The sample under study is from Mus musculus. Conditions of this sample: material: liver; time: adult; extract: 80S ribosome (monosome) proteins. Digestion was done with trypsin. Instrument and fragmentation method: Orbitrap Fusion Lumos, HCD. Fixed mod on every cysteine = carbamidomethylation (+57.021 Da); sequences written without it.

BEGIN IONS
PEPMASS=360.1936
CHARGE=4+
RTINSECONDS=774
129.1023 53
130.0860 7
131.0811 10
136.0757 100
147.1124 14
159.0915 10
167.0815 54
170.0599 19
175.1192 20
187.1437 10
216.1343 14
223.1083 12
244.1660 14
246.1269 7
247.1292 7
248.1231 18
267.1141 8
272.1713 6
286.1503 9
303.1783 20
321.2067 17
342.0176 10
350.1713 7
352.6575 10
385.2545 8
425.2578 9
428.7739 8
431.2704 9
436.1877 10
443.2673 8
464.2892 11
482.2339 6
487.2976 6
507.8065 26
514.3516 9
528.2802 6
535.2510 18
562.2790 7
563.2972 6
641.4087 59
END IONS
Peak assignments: 136.0757 Imm-Y, 641.4087 y6, 507.8065 y10^2+, 175.1192 y1, 303.1783 y3, 321.2067 y6^2+, 216.1343 int. SK, 464.2892 y9^2+, 431.2704 y4, 286.1503 y3-NH3, 428.7739 y8^2+, 385.2545 y7^2+
Proposed peptide: EMYSASKPLKGAR
Conf.: 99%
Theoretical neutral mass: 1436.7446 Da
Matched intensity: 45%
Bond coverage: 8 of 12
Residues whose order the peaks leave open: E1-Y3, P8-L9, G11-A12